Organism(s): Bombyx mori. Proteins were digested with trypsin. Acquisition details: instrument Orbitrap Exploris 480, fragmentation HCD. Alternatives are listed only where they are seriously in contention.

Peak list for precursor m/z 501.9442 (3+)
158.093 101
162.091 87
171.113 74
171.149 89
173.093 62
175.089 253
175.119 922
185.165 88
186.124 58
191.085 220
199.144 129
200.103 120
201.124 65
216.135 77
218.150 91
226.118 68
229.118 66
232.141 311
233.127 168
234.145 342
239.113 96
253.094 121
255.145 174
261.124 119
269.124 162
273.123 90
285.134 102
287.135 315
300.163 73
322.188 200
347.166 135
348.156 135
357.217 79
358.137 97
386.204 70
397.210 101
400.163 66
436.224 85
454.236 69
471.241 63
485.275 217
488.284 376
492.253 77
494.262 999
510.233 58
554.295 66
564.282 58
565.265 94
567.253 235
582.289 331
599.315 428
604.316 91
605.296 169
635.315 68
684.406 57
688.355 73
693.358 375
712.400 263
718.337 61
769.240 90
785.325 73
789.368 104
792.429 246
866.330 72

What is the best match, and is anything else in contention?
KIDNQLVAQPYSK
P(correct): 0.99

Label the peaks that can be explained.
y4 at 494.262; b5 at 599.315; y6 at 693.358; y2 at 234.145; b5-NH3 at 582.289; b6 at 712.400; y7 at 792.429; y5-NH3 at 605.296; int(PYS) at 348.156; y3 at 397.210; int(DNQ) at 358.137; y5-H2O at 604.316; b3 at 357.217; y2-H2O at 216.135; b5++ at 300.163; b4-NH3 at 454.236; a6 at 684.406